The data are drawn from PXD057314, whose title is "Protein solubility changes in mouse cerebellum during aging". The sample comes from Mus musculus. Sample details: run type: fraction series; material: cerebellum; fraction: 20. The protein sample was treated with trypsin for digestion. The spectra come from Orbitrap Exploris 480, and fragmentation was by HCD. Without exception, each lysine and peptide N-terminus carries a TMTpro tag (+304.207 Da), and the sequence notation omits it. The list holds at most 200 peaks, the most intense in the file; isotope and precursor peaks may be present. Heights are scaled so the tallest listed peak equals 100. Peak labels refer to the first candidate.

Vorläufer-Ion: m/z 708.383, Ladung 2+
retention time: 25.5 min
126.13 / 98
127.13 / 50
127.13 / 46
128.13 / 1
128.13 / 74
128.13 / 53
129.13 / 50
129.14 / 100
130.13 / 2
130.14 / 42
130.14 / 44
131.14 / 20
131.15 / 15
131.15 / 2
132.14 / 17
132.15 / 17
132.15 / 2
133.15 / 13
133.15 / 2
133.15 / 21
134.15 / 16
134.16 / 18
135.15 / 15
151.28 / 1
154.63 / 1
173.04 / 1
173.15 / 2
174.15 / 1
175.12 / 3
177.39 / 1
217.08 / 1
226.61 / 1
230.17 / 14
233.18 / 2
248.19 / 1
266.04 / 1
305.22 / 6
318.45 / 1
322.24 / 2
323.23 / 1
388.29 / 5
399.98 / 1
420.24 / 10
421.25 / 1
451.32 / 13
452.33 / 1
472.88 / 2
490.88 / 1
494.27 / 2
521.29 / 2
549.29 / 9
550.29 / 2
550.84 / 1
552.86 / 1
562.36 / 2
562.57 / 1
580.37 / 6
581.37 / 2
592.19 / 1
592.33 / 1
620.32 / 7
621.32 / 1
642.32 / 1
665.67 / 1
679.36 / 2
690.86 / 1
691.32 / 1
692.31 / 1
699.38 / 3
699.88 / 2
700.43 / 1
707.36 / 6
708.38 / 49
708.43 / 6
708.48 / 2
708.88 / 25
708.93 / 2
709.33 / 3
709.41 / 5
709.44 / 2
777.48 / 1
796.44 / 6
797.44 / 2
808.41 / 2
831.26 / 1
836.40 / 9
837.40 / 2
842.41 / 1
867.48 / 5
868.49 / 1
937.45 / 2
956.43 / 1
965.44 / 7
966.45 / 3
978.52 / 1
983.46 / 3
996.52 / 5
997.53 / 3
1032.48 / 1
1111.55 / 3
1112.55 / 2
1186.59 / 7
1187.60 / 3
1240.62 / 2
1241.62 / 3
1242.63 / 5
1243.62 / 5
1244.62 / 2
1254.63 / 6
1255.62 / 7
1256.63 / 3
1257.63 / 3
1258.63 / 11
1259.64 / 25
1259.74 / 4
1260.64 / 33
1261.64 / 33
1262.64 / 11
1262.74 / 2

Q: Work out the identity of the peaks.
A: y1 451.32; y2 580.37; y4 796.44; y5 867.48; y6 996.52; b1 420.24; b2 549.29; b3 620.32; b5 836.40; b6 965.44; y2-H2O 562.36; y6-H2O 978.52; a2 521.29; a3 592.33; a5 808.41; a6 937.45; parent-H2O++ 699.38; parent++ 708.38; tag ion 305.22; reporter ion 126.13; reporter ion 127.13; reporter ion 127.13; reporter ion 128.13; reporter ion 128.13; reporter ion 128.13; reporter ion 129.13; reporter ion 129.14; reporter ion 130.13; reporter ion 130.14; reporter ion 130.14; reporter ion 131.14; reporter ion 131.15; reporter ion 131.15; reporter ion 132.14; reporter ion 132.15; reporter ion 132.15; reporter ion 133.15; reporter ion 133.15; reporter ion 133.15; reporter ion 134.15; reporter ion 134.16; reporter ion 135.15; b1 isotope 421.25; y1 isotope 452.33; b2 isotope 550.29; y2 isotope 581.37; b3 isotope 621.32; parent-H2O++ isotope 699.88; parent++ isotope 708.88; y4 isotope 797.44; b5 isotope 837.40; y5 isotope 868.49; b6 isotope 966.45; y6 isotope 997.53

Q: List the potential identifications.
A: {"DEASEEK": "90%"}

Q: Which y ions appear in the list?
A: y1, y2, y4, y5 and y6.